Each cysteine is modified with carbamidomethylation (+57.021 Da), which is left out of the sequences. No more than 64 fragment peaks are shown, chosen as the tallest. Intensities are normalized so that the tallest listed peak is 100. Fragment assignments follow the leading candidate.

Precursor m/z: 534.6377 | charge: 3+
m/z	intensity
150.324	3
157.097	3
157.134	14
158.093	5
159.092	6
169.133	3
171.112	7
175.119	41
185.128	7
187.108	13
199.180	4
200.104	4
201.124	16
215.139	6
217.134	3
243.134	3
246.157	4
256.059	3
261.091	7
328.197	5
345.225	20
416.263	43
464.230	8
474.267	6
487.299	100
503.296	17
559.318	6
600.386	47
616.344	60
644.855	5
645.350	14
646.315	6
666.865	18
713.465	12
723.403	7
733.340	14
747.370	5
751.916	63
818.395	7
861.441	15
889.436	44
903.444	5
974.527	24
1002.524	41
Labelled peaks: 175.12 y1 +R | 345.23 y3 +GL | 416.26 y4 +A | 487.30 y5 +A | 600.39 y6 +I | 713.47 y7 +L | 616.34 y13(2+) | 666.87 y14(2+) +T | 723.40 y15(2+) +L | 751.92 y16(2+) +G | 157.10 b2 +VG | 747.37 b8 | 818.40 b9 +A | 889.44 b10 +A | 1002.52 b11 +L | 158.09 y1-NH3 | 328.20 y3-NH3 | 861.44 a10 | 974.53 a11 | 157.13 internal-AL-CO | 171.11 internal-GL | 185.13 internal-AL | 200.10 internal-GAA | 215.14 internal-LT
Rank 1: VGLTPEGAAALIAAGLR with a sodium ion in place of a proton (+21.982 Da) (unlocalised)
Reliability: 90%
Alternatives: n/a
From protein: Saccharopine dehydrogenase [NAD(+), L-lysine-forming] (lkr, Q5LNA5) | Position in protein: 17-33 | Measured neutral mass: 1600.891 Da

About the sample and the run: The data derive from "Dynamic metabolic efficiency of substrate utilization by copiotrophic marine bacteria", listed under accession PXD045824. Species in the dataset: Alteromonas macleodii and Ruegeria pomeroyi DSS-3. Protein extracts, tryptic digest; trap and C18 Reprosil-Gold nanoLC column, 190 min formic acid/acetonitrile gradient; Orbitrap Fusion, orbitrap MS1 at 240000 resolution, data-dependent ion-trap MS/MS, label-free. Experimental condition: strain: DSS-3; material: cells; medium: acetate. The protease here was trypsin. The spectra were recorded on Orbitrap Fusion.